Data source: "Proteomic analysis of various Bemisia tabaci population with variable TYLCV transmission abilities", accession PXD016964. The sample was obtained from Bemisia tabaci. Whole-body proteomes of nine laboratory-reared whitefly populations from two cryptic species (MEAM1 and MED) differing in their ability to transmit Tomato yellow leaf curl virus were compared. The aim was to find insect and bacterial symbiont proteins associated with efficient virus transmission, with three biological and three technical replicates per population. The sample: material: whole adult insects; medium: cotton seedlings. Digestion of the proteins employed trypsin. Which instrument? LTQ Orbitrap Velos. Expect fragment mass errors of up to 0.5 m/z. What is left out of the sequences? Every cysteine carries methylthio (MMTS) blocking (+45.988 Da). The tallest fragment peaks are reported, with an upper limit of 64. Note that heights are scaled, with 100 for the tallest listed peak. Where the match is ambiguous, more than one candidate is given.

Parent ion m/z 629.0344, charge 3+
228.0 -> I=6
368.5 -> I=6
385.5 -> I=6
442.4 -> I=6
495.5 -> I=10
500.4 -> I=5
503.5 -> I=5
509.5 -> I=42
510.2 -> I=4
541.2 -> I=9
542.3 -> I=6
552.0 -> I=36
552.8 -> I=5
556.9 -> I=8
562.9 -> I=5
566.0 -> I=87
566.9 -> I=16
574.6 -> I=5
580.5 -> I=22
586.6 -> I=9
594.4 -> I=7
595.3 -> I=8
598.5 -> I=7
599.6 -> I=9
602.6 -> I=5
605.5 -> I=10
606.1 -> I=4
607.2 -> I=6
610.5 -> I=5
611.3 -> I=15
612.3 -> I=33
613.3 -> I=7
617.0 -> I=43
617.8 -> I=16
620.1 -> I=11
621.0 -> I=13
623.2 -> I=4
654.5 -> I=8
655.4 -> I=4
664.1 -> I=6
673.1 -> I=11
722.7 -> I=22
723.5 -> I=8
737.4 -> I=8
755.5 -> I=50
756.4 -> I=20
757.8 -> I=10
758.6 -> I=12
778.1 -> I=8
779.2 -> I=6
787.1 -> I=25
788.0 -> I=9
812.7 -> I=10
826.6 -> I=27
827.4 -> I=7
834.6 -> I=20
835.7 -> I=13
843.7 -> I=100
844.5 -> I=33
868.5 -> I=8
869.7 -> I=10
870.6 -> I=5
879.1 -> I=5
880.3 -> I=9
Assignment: AKIERPGQHITIVAHSK (strong)
Mods: none
Error: +6.4 ppm
Share of listed intensity explained: 52%
Bonds covered: 10 of 16
Neutral mass: 1884.081 Da
Stretches of unproven order: E4-R5, P6-Q8, V13-H15, S16-K17
What each peak is:
541.2,y(5)
654.5,y(6)
755.5,y(7)
868.5,y(8)
503.5,y(9) 2+
787.1,y(14) 2+
843.7,y(15) 2+
605.5,y(16) 3+
598.5,b(5)
509.5,b(9) 2+
566.0,b(10) 2+
673.1,b(12) 2+
826.6,b(15) 2+
737.4,y(7)-H2O
778.1,y(14)-H2O 2+
834.6,y(15)-H2O 2+
580.5,b(16) 3+ or b(5)-H2O
722.7,b(13) 2+ or y(13) 2+
655.4,y(6) iso1
756.4,y(7) iso1